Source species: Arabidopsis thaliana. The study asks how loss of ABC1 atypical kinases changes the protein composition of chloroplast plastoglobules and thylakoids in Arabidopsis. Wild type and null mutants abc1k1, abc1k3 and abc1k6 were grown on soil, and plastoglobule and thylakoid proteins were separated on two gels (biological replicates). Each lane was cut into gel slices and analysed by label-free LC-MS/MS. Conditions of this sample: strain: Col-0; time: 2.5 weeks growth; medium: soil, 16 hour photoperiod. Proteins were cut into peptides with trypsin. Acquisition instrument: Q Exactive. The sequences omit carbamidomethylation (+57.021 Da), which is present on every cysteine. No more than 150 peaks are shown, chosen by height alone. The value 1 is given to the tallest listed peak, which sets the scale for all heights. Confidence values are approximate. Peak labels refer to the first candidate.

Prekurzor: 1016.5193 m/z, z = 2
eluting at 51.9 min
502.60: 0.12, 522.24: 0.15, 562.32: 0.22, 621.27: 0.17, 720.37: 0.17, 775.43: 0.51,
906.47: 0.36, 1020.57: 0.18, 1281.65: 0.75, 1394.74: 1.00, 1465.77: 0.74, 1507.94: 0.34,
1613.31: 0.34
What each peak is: 562.32 y(6), 775.43 y(9) +GGV, 906.47 y(10) +M, 1281.65 y(13) +DFL, 1394.74 y(14) +L, 1465.77 y(15) +A, 621.27 b(6)-NH3
Interpretation: GFTNFALDFLMGGVSAAVSK (probable, 90%)
Formula: C93H142N22O27S
Monoisotopic mass: 2031.0135 Da
Matched intensity: 74%
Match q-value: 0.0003
Measured neutral mass: 2031.024 Da
Order taken from the database: G1-F5, D8-L10, G12-V14, S15-K20